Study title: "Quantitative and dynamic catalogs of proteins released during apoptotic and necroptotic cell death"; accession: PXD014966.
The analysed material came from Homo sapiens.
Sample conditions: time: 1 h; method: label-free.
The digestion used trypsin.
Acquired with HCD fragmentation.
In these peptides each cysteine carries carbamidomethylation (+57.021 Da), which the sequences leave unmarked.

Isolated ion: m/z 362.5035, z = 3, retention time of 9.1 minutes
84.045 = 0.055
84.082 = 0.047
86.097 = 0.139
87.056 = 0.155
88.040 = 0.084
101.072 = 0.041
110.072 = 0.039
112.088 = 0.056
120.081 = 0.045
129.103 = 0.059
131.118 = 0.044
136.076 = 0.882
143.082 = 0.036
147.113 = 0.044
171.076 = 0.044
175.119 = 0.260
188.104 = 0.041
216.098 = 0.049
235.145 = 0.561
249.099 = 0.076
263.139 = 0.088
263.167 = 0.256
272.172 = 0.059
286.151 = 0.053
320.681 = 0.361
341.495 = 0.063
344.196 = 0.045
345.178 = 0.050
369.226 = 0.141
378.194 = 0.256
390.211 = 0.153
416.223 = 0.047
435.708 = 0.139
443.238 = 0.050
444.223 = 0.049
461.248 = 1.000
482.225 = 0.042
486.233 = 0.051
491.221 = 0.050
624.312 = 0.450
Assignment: NTDDDRPPR
Certainty: 99%
Mods: none; Elemental formula: C42H68N16O18; Error: -1.0 ppm; Species: Homo sapiens; Residues whose order the peaks leave open: none
Matched peaks:
a1 87.056
D immonium 88.040
R-NH3 immonium 112.088
y1 175.119
a2 188.104
b2 216.098
y4++ 263.167
y2 272.172
y5++ 320.681
y3 369.226
y6++ 378.194
y7++ 435.708
y8++ 486.233